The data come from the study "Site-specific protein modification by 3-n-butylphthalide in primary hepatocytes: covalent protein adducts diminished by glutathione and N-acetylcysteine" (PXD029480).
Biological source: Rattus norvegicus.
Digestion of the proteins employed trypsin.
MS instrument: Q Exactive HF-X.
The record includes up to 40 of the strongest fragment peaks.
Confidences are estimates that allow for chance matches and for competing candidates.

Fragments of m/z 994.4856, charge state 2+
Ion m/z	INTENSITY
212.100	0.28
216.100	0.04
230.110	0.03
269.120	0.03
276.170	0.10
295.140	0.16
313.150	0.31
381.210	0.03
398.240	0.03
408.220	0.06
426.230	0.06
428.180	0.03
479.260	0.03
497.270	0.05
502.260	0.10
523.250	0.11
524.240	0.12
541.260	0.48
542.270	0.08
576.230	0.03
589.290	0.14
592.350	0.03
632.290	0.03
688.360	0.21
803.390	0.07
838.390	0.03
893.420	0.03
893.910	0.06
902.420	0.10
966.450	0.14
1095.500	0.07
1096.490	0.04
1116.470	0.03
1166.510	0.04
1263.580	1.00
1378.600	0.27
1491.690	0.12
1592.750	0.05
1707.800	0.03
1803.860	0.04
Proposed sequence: ALPNTLDPAEYDVSPETR
P(correct): 99%
Mods: none; Elemental formula: C86H134N22O32; Monoisotopic mass: 1986.9535 Da; Mass error: +1.6 ppm; Intensity explained: 85%; Measured neutral mass: 1986.957 Da; Specificity: one end was not made by the enzyme; Order not fixed by the main ion series: A1-L2, P3-N4, P15-E16, T17-R18
Labelled peaks: 276.170: y(2), 502.260: y(4), 589.290: y(5), 688.360: y(6), 803.390: y(7), 966.450: y(8), 1095.500: y(9), 1166.510: y(10), 1263.580: y(11), 632.290: y(11)^2+, 1378.600: y(12), 1491.690: y(13), 1592.750: y(14), 1803.860: y(16), 902.420: y(16)^2+, 497.270: b(5), 893.420: y(16)-H2O^2+, 893.910: y(16)-NH3^2+, 479.260: b(5)-H2O, 592.350: b(6)-H2O, 212.100: internal PN, 295.140: internal PNT-H2O, 313.150: internal PNT, 426.230: internal LPNT, 541.260: internal PNTLD, 576.230: internal PAEYD